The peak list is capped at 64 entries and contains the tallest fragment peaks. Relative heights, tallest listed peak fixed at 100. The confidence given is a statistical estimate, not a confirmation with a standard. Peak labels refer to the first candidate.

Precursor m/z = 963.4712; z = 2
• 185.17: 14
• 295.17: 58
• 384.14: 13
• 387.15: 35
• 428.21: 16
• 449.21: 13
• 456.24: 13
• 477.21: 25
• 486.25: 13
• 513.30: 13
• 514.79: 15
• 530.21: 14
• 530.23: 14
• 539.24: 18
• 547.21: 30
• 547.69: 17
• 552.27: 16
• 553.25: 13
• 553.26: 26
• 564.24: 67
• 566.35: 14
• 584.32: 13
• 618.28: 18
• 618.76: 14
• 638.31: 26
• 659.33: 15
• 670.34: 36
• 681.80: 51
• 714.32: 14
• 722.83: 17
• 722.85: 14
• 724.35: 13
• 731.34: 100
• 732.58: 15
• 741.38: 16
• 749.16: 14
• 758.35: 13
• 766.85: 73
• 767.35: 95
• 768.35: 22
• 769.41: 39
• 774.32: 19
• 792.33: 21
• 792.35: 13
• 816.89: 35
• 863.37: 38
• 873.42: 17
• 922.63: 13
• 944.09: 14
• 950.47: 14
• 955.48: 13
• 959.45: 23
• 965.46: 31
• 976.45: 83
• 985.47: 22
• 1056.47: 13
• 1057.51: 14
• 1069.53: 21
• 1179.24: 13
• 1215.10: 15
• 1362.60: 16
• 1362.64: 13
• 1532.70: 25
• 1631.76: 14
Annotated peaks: y2 at 295.17, y8 at 950.47, b4 at 477.21, b5 at 564.24, b7 at 792.33, b8 at 863.37, b9 at 976.45, b12 at 1362.60, b14 at 1532.70, b15 at 1631.76, b5-NH3 at 547.21, b7-H2O at 774.32, a4 at 449.21, int(EEQ) at 387.15, int(EQVA) at 428.21
Top candidate: QGQYSPMAIEEQVAVIY
Posterior probability: 99%
Close rivals: none
Molecular formula: C86H132N20O28S
Precursor error: +2.0 ppm
Bond coverage: 8 of 16
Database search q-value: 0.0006
Species: Homo sapiens
Residues the ladder does not order: Q1-Y4, P6-M7, E10-Q12, V13-A14, I16-Y17

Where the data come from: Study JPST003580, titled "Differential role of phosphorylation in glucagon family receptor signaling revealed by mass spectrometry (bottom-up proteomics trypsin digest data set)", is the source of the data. The specimen is from Homo sapiens. The study asks which C-terminal tail residues of glucagon-family class B1 GPCRs (GCGR, GIPR, GLP-1R) become phosphorylated after agonist stimulation. In this bottom-up dataset, HEK293-derived cells transiently expressing FLAG-tagged GCGR or GIPR were stimulated for 10 min with 1 µM native peptide agonist or DMSO vehicle. In a further GCGR experiment, cells were treated with a biotinylated agonist or antagonist and the receptor was enriched on streptavidin. Receptors were immunoprecipitated or enriched and digested with trypsin for phosphopeptide quantification. Sample details: strain: FreeStyle 293-F; material: cells; treatment: vehicle (DMSO); time: 10 min. Proteins were subjected to digestion with trypsin.